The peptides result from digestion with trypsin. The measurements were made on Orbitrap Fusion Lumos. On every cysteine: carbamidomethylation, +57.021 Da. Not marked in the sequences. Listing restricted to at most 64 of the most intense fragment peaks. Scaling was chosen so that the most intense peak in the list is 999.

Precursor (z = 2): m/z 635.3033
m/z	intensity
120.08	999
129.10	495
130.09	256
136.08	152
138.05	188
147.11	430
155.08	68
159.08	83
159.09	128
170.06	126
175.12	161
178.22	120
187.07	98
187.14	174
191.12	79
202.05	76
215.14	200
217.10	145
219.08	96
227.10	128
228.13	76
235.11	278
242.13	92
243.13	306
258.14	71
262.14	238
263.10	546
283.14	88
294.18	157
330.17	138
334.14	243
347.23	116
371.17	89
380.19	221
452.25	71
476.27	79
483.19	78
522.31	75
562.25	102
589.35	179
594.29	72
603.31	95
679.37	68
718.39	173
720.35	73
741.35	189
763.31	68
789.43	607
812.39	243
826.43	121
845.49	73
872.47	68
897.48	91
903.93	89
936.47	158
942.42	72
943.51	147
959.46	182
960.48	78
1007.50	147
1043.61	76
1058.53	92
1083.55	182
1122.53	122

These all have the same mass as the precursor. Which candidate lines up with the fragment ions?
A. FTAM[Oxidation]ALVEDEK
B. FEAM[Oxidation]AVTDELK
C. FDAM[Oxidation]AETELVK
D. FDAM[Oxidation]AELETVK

Choice D (FDAM[Oxidation]AELETVK).

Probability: 99%
Labelled peaks: 120.08 (immonium F), 129.10 (y1-H2O), 130.09 (y1-NH3), 147.11 (y1), 159.08 (internal DA-CO), 187.07 (internal DA), 215.14 (internal EL-CO), 219.08 (internal AM[Oxidation]), 235.11 (a2), 243.13 (internal EL), 263.10 (b2), 330.17 (internal ETV), 334.14 (b3), 347.23 (y3), 476.27 (y4), 589.35 (y5), 603.31 (prec-CH4SO++), 718.39 (y6), 789.43 (y7), 872.47 (y8-CH4SO), 936.47 (y8), 943.51 (y9-CH4SO), 1007.50 (y9), 1058.53 (y10-CH4SO), 1122.53 (y10)